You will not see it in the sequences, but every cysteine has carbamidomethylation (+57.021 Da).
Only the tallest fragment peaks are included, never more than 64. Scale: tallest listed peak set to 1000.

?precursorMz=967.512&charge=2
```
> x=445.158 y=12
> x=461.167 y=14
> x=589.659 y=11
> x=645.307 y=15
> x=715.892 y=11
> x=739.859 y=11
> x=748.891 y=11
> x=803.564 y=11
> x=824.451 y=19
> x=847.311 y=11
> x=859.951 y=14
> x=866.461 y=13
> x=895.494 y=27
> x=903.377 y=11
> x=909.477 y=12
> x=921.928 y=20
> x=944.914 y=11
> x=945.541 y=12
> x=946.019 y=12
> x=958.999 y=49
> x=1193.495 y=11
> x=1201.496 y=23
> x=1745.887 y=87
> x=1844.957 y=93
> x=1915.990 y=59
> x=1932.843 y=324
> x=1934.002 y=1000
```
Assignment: TTSGTQQVHVVTQQLHVA - 60%
Peaks accounted for:
1934.00 p
1844.96 b17
1745.89 b16
959.00 p-NH3++
895.49 y8
866.46 y16++
739.86 b14-NH3++

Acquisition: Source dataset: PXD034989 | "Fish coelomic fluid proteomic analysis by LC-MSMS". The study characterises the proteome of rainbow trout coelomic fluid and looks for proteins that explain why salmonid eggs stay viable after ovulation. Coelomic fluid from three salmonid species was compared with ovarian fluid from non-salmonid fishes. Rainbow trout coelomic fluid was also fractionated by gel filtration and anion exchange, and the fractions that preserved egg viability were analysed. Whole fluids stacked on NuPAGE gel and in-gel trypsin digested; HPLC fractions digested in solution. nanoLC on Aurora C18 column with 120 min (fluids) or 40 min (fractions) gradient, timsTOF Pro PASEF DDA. For digestion, trypsin was used. Recorded on timsTOF Pro.